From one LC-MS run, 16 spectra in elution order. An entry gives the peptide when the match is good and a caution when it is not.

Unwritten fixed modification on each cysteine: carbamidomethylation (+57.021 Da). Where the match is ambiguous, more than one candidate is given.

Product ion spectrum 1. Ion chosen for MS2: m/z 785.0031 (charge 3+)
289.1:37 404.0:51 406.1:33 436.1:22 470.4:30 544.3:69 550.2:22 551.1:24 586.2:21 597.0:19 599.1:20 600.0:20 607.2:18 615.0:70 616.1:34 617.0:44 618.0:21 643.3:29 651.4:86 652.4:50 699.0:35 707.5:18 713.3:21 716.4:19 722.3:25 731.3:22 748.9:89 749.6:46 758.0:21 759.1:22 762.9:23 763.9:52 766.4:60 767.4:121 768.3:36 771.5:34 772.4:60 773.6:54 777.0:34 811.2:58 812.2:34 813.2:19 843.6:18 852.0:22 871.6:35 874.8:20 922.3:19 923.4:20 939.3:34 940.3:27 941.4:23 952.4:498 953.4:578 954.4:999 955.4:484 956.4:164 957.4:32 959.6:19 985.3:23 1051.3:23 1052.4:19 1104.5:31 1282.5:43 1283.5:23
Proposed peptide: VKSEYN[Deamidated]SLEFSEQCTNCEK (confidence 0.75); or VKSEYNSLEFSEQ[Deamidated]CTNCEK (confidence 0.15)
The peaks do not settle the modification site.
Ions assigned (top candidate): 436.1 (y3) | 550.2 (y4) | 600.0 (b10++) | 651.4 (y5) | 722.3 (b6) | 811.2 (y6) | 812.2 (y6 13C) | 852.0 (b14++) | 939.3 (y7)

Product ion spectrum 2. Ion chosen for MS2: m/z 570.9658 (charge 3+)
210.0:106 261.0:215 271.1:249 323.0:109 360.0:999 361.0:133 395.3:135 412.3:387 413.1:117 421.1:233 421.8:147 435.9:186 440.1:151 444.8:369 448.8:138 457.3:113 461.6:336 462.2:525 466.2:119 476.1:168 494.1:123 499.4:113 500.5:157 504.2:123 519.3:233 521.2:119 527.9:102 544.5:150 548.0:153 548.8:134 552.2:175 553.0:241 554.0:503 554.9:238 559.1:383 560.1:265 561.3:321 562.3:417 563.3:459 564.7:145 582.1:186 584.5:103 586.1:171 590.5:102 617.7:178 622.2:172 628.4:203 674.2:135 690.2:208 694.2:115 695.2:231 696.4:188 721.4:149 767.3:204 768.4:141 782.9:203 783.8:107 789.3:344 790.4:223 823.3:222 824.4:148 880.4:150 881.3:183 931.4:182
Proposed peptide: AHLMEIQVN[Deamidated]GGTIAQK (confidence 0.95)
Molecular formula: C73H123N21O24S | Share of listed intensity explained: 25% | Order not shown by the fragments: A1-E5, I6-Q7, G11-Q15
Ions assigned: 395.3 (y8++) | 412.3 (b7++) | 444.8 (y9++) | 462.2 (b8++) | 519.3 (b9++) | 548.0 (b10++) | 582.1 (b5) | 674.2 (y7) | 695.2 (b6 or y13++) | 782.9 (b15++) | 789.3 (y8) | 790.4 (y8 13C) | 823.3 (b7) | 824.4 (b7 13C)

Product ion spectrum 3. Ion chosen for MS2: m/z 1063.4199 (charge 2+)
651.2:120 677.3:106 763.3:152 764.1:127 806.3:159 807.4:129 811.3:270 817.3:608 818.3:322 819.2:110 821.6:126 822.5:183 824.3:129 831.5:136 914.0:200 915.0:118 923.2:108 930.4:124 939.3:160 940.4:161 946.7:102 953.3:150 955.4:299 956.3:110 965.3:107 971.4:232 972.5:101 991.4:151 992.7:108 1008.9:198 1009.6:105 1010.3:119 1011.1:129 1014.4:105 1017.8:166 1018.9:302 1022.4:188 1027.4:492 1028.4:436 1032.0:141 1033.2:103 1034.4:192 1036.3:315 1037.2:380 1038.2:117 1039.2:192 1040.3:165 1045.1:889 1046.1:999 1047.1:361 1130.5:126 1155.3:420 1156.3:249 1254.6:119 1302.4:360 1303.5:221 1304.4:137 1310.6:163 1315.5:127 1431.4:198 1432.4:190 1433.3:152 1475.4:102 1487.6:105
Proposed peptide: SEYN[Deamidated]SLEFSEQCTNCEK (confidence 0.85)
Molecular formula: C86H128N22O37S2 | Share of listed intensity explained: 26% | Order not shown by the fragments: S1-E2, Y3-L6, S9-E10, T13-K17
Ions assigned: 651.2 (y5) | 677.3 (b6-H2O) | 806.3 (b7-H2O) | 811.3 (y6) | 824.3 (b7) | 939.3 (y7) | 953.3 (b8-H2O) | 955.4 (y15++) | 971.4 (b8) | 972.5 (b8 13C) | 1155.3 (y9) | 1156.3 (y9 13C) | 1302.4 (y10) | 1303.5 (y10 13C) | 1315.5 (b11) | 1431.4 (y11) | 1432.4 (y11 13C) | 1475.4 (b12)

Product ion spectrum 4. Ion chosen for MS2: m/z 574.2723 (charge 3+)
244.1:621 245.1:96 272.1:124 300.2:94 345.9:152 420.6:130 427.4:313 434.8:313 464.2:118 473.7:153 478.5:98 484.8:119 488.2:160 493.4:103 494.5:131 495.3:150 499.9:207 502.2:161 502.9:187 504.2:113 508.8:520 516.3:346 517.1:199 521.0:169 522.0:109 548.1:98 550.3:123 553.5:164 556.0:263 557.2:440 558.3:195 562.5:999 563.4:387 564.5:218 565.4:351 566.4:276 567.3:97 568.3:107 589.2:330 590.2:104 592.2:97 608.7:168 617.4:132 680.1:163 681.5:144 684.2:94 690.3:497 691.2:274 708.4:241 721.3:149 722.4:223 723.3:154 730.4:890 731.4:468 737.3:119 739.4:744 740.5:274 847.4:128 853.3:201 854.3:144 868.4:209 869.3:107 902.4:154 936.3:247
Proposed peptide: VSHGWLGMYTTQ[Deamidated]DPK (confidence 0.95)
Molecular formula: C77H113N19O24S | Share of listed intensity explained: 36% | Order not shown by the fragments: V1-G7, Q12-D13, P14-K15
Ions assigned: 244.1 (y2) | 427.4 (y7++) | 434.8 (b8++) | 488.2 (y4) | 516.3 (b9++) | 589.2 (y5) | 590.2 (y5 13C) | 617.4 (b11++) | 690.3 (y6) | 691.2 (y6 13C) | 730.4 (b13-H2O++) | 737.3 (b7) | 739.4 (b13++) | 853.3 (y7) | 868.4 (b8) | 869.3 (b8 13C)

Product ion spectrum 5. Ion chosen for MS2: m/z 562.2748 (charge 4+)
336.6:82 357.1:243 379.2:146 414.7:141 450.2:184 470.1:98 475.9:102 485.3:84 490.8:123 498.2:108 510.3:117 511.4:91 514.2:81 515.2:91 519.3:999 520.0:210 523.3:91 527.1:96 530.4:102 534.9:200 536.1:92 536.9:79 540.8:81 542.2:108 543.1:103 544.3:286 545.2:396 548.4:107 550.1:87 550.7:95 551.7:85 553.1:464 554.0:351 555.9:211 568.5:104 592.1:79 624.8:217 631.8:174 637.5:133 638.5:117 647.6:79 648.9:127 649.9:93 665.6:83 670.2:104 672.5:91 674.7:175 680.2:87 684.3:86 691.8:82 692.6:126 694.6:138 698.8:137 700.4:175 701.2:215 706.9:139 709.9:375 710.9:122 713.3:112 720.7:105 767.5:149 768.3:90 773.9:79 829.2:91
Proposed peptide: GDYHNLQAVLHAVN[Deamidated]GWHGEK (confidence 0.95)
Molecular formula: C100H144N30O30 | Share of listed intensity explained: 14% | Order not shown by the fragments: G1-H4, N5-L6, Q7-L10, H11-N14, G15-W16, H17-K20
Ions assigned: 470.1 (y4) | 568.5 (y10++) | 592.1 (y16+++) | 624.8 (y11++ or b11++) | 700.4 (b6) | 709.9 (y13++ or b13++) | 713.3 (y6) | 767.5 (b14++) | 773.9 (y14++)

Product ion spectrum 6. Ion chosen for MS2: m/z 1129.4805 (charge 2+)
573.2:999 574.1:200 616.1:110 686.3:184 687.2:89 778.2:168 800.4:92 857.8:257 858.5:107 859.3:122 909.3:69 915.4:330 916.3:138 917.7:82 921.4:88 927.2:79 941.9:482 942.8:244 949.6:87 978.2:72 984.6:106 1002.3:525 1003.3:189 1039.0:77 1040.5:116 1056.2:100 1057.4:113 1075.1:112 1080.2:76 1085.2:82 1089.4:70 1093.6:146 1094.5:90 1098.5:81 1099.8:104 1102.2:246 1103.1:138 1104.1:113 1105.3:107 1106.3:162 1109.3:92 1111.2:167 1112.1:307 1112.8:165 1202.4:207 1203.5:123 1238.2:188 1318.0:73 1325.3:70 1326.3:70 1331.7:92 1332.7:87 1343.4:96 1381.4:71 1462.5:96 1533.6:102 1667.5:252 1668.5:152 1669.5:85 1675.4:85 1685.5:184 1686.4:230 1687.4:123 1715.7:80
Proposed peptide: ECQCFAMESISN[Deamidated]NIPSVDR (confidence 0.90); or ECQCFAMESISNN[Deamidated]IPSVDR (confidence 0.10)
The peaks do not settle the modification site.
Molecular formula: C91H144N26O35S3 | Share of listed intensity explained: 46% | Order not shown by the fragments: E1-F5, S9-I10, P15-R19
Ions assigned (top candidate): 573.2 (y5) | 574.1 (y5 13C) | 686.3 (y6) | 687.2 (y6 13C) | 778.2 (b6-H2O) | 800.4 (y7) | 909.3 (b7-H2O) | 915.4 (y8) | 916.3 (y8 13C) | 927.2 (b7) | 1002.3 (y9) | 1003.3 (y9 13C) | 1056.2 (b8) | 1202.4 (y11) | 1203.5 (y11 13C) | 1325.3 (b11-H2O) | 1326.3 (b11-NH3) | 1343.4 (b11) | 1462.5 (y13) | 1533.6 (y14) | 1667.5 (b14-H2O) | 1685.5 (b14) | 1686.4 (b14 13C)

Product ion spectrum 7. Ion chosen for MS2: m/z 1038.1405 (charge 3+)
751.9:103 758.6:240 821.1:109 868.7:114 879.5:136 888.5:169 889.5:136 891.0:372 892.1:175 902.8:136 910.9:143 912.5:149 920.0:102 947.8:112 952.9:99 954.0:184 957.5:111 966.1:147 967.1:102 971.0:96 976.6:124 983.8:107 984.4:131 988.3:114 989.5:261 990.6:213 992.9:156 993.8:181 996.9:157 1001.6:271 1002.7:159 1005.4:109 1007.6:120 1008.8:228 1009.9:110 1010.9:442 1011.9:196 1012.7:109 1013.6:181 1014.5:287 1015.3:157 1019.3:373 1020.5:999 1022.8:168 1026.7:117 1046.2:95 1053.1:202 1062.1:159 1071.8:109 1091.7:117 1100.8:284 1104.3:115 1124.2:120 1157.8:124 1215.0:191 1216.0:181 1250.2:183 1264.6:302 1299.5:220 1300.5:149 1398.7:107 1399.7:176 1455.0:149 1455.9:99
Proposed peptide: NSLAQAVVEGTGDHCCEYMTGGCVVVLGK picked at isotope +1 (confidence 0.65)
Ions assigned: 888.5 (y9) | 912.5 (b9) | 989.5 (y10) | 992.9 (y17++) | 1062.1 (b19++) | 1299.5 (y24++ or b24++)

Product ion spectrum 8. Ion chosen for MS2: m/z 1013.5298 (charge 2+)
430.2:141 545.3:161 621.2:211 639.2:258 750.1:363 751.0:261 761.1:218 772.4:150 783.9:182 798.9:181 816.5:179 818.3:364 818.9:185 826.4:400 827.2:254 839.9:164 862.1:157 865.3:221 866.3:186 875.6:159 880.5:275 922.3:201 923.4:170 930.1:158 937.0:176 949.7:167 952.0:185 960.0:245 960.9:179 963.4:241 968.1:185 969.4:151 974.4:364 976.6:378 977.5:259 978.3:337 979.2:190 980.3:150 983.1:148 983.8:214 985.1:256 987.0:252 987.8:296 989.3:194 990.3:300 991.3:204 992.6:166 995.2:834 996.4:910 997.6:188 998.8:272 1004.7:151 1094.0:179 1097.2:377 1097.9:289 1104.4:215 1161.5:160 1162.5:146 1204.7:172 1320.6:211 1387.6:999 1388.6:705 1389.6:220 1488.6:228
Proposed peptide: VPVLETPEGPVFESN[Deamidated]AIAR (confidence 0.60)
Ions assigned: 430.2 (y4) | 545.3 (y5) | 621.2 (b6-H2O) | 639.2 (b6) | 761.1 (y7) | 865.3 (b8) | 922.3 (b9) | 1004.7 (prec-H2O++) | 1104.4 (y10) | 1161.5 (y11) | 1162.5 (y11 13C) | 1387.6 (y13) | 1388.6 (y13 13C) | 1488.6 (y14)

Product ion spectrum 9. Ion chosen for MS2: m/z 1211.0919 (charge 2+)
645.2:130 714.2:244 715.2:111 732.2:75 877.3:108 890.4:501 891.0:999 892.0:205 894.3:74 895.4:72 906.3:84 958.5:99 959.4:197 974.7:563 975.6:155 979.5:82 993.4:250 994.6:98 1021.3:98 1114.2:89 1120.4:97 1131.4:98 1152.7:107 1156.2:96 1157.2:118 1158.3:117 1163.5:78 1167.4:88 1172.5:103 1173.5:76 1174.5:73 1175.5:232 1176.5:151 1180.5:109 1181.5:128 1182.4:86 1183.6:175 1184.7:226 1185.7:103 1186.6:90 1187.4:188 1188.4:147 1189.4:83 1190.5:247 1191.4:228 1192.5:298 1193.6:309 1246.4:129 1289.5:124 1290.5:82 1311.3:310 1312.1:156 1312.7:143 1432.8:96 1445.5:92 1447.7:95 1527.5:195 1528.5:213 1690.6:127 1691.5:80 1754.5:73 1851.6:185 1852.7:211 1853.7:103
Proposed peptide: TGFQNGELQGVVFDDVPEALER picked at isotope +1 (confidence 0.50); or AYDLLRQNAQKFLM[Oxidation]EDMYR (confidence 0.05)
Different peptides fit this precursor.
Ions assigned (top candidate): 645.2 (y11++) | 714.2 (y6) | 715.2 (y6 13C) | 958.5 (b9-NH3) | 1131.4 (b11) | 1172.5 (y10-H2O) | 1190.5 (y10) | 1191.4 (y10 13C) | 1289.5 (y11) | 1290.5 (y11 13C) | 1445.5 (y13)

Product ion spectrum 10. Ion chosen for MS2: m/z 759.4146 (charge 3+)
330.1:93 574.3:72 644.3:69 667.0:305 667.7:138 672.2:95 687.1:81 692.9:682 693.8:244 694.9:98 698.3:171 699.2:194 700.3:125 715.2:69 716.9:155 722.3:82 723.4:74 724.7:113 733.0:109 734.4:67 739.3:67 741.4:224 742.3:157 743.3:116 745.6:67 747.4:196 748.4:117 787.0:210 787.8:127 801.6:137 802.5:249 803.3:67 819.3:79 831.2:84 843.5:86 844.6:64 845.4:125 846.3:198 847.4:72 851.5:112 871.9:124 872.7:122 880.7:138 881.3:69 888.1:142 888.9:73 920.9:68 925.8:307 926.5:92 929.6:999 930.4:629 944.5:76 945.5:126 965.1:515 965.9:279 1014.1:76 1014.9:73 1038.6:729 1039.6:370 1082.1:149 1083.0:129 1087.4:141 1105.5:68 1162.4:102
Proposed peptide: LSFAN[Deamidated]GLWVDQTLPLKPTFK (confidence 0.98)
Molecular formula: C109H166N24O29 | Share of listed intensity explained: 34% | Order not shown by the fragments: W8-V9, D10-K20
Ions assigned: 330.1 (b3-H2O) | 574.3 (b6-NH3) | 644.3 (y11++) | 692.9 (y18+++) | 787.0 (y13++) | 843.5 (y14++) | 871.9 (y15++) | 926.5 (y8-NH3) | 929.6 (y16++) | 965.1 (y17++) | 1038.6 (y18++) | 1082.1 (y19++)

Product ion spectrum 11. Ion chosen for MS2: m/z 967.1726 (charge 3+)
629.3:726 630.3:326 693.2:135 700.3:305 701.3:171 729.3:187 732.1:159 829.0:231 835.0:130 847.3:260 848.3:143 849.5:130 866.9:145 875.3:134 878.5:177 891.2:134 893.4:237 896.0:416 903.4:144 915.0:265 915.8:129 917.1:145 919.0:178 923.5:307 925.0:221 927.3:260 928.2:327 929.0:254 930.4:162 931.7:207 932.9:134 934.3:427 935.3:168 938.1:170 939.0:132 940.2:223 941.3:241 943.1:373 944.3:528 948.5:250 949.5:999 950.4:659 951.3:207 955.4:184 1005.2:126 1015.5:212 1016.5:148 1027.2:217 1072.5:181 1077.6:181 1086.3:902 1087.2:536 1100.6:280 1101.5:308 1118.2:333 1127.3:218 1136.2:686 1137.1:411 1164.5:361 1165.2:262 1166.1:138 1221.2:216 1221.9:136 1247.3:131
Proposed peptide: STSALLGVPLGHN[Deamidated]SSYLEGPAFAPPFIR (confidence 0.70)
Ions assigned: 629.3 (y5) | 700.3 (y6) | 701.3 (y6 13C) | 729.3 (b8) | 847.3 (y7) | 848.3 (y7 13C) | 943.1 (b19++) | 1015.5 (y9) | 1016.5 (y9 13C) | 1027.2 (b21++) | 1072.5 (y10) | 1086.3 (y20++) | 1100.6 (b22++) | 1164.5 (y22++)

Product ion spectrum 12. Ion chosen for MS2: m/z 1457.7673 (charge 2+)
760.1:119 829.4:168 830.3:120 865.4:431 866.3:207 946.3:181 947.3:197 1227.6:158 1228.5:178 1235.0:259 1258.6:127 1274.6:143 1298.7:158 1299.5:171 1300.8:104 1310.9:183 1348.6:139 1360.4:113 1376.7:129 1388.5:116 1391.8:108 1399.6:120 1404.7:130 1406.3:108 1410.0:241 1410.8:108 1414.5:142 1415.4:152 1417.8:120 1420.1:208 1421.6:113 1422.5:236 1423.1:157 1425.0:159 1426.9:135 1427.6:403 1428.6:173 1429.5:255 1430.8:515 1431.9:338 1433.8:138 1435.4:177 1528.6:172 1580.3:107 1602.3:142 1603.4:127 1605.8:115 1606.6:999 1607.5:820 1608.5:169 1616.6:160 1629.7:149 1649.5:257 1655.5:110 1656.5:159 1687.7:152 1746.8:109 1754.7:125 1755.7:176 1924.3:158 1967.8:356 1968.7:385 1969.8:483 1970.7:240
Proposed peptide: AAEEVIFGEPEITTGAAGDLLQITQIAR picked at isotope +1 (confidence 0.30)
Ions assigned: 829.4 (y7) | 946.3 (b9) | 1227.6 (y11) | 1298.7 (y12) | 1426.9 (y14) | 1967.8 (y19) | 1968.7 (y19 13C)

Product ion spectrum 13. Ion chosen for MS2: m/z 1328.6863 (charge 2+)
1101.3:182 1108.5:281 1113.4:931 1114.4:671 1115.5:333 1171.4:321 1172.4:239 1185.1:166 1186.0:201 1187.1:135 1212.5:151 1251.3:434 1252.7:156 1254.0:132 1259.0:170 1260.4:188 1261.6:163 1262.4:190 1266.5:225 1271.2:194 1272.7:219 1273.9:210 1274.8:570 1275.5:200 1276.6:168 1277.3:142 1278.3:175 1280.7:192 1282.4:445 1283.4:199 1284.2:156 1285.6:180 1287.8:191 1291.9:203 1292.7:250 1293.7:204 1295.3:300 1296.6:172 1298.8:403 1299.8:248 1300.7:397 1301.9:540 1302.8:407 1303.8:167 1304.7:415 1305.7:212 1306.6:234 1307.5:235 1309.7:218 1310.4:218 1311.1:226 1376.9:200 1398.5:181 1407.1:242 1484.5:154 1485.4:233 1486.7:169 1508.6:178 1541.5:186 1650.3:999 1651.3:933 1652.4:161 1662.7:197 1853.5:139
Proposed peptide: VPVLFITGDNDPLCPVDTLAELEK picked at isotope +1 (confidence 0.40); or SRASTSEAPMPGLLRRPTVGSDSQR (confidence 0.05)
Different peptides fit this precursor.
Ions assigned (top candidate): 1171.4 (b11) | 1172.4 (b11 13C) | 1274.8 (y11) | 1484.5 (y13) | 1541.5 (b14)

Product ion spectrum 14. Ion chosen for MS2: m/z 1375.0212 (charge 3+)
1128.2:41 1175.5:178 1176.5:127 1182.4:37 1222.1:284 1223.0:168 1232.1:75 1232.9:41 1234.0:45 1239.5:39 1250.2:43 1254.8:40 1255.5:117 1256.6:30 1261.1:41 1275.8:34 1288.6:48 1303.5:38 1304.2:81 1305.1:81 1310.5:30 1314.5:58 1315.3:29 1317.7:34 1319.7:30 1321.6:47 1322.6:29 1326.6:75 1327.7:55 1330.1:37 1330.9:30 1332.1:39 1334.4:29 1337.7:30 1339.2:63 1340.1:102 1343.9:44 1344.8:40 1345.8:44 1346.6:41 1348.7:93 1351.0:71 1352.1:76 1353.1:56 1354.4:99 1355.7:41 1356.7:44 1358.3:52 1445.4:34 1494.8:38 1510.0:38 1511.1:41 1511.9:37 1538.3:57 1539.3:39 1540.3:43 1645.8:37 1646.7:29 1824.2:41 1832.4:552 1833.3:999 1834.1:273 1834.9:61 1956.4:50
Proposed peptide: VIFVPDYNVSVAELLIPASELSQHISTAGM[Oxidation]EASGTSNMK picked at isotope +1 (confidence 0.55); or VIFVPDYNVSVAELLIPASELSQHISTAGMEASGTSNM[Oxidation]K picked at isotope +1 (confidence 0.35)
The peaks do not settle the modification site.
Ions assigned (top candidate): 1175.5 (y23++) | 1222.1 (y35+++) | 1232.1 (y24++) | 1288.6 (y25++) | 1304.2 (y37+++) | 1445.4 (y28++) | 1494.8 (y29++) | 1538.3 (y30++) | 1832.4 (y35++)

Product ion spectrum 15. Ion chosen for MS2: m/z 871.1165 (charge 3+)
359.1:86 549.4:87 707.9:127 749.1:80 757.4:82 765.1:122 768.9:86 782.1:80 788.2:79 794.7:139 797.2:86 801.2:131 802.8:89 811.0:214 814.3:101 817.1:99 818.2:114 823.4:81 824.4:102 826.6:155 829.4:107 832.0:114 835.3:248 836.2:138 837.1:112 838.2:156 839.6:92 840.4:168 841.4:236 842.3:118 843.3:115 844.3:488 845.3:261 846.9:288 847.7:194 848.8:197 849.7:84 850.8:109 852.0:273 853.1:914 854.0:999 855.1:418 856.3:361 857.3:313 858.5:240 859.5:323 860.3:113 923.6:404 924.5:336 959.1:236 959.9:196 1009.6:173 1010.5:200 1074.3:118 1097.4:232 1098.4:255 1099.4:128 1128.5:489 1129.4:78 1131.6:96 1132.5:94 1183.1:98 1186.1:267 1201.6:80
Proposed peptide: CSTDETAPLVVQLVPVIMMELHK picked at isotope +1 (confidence 0.90)
Molecular formula: C114H192N28O35S3 | Share of listed intensity explained: 18% | Order not shown by the fragments: C1-T3, D4-E5, P8-V10, V11-L13, P15-I17, M18-K23
Ions assigned: 549.4 (y9++) | 707.9 (b13++) | 757.4 (b14++) | 765.1 (b7) | 768.9 (y13++) | 788.2 (y6) | 844.3 (b8-H2O) | 845.3 (b8-H2O 13C) | 923.6 (y16++) | 959.1 (y17++) | 1009.6 (y18++) | 1074.3 (y19++ or b10) | 1131.6 (y20++)

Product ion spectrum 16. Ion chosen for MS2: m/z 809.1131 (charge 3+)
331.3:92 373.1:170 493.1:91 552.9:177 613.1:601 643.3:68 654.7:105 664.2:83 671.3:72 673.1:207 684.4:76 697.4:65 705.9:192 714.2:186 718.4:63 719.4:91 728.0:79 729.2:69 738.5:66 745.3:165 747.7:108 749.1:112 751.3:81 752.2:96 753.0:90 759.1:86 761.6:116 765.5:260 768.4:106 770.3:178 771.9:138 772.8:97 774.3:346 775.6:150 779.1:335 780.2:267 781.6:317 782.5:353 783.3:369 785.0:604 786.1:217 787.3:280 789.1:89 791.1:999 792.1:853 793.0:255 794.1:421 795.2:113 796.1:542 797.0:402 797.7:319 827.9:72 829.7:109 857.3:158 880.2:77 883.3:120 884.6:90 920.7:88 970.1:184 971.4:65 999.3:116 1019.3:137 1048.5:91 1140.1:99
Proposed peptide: LGASTVEAQEGVAIEIAEAVVGALK (confidence 0.40)
Ions assigned: 331.3 (y3) | 664.2 (b14++) | 719.4 (b15-H2O++) | 729.2 (b8) | 768.4 (y8-H2O) | 785.0 (y16++ or b16++) | 857.3 (b9 or y9) | 884.6 (y18++) | 920.7 (b19++) | 970.1 (b20++) | 1140.1 (b24++)

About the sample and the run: Cleavage enzyme: trypsin. The experiment used CID for fragmentation. The fragment scans are low resolution (about ±0.5 m/z).